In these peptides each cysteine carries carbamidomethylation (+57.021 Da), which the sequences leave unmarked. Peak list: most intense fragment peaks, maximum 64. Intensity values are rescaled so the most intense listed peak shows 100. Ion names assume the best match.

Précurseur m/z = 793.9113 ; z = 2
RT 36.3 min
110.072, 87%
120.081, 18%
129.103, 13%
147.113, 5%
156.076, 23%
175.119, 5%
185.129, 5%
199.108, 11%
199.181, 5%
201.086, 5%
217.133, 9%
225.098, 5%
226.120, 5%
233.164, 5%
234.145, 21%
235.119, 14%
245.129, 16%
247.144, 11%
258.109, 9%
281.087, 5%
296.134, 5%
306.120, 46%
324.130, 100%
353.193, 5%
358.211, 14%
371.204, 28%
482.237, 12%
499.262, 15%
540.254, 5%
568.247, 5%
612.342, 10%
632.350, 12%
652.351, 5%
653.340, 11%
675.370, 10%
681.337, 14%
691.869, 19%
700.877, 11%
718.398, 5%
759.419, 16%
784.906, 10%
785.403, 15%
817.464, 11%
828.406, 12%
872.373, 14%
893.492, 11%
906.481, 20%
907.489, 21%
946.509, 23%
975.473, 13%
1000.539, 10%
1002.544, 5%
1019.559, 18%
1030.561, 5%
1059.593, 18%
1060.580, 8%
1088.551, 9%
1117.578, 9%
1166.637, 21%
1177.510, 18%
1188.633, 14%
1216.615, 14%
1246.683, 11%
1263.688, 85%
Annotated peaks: {"b3": 324.130, "H immonium": 110.072, "y10": 1263.688, "b3-H2O": 306.120, "y3": 371.204, "y2": 234.145, "y7 iso1": 907.489, "y9": 1166.637, "y7": 906.481, "y11-H2O(2+)": 691.869, "y8": 1019.559, "F immonium": 120.081, "y6": 759.419, "int. PF": 245.129, "precursor-NH3(2+)": 785.403, "y4": 499.262, "int. PFL": 358.211, "b10": 1216.615, "int. HP": 235.119, "b6": 681.337, "b8": 975.473, "y1-H2O": 129.103, "y10(2+)": 632.350, "b7": 828.406, "y4-NH3": 482.237, "a6": 653.340, "y11(2+)": 700.877, "precursor-H2O(2+)": 784.906, "y5": 612.342, "int. PF-CO": 217.133, "b9": 1088.551, "a3": 296.134, "int. PFLFF": 652.351, "y1": 147.113, "a5": 540.254, "y8-NH3": 1002.544, "int. HS": 225.098, "y3-H2O": 353.193, "b5": 568.247}
Rank 1: ADHPFLFFIQHSK
Match probability: 99%
Chemical formula: C77H107N19O18
Monoisotopic mass: 1585.8041 Da
Precursor error: +2.5 ppm
Cleavages seen: 11 of 12
Protein: Serpin B6 (SERPINB6, P35237)
Species: Homo sapiens
Observed mass: 1585.808 Da
Order taken from the database: A1-D2

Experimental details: The origin of the sample is Homo sapiens. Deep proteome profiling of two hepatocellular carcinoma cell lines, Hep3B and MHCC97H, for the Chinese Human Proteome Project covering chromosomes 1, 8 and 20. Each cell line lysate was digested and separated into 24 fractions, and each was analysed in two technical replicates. Sample details: run type: fraction series; strain: Hep3B; material: cells; health: hepatocellular carcinoma; method: Q Exactive, data-dependent LC-MS/MS; fraction: fraction 18. Fragmentation = HCD.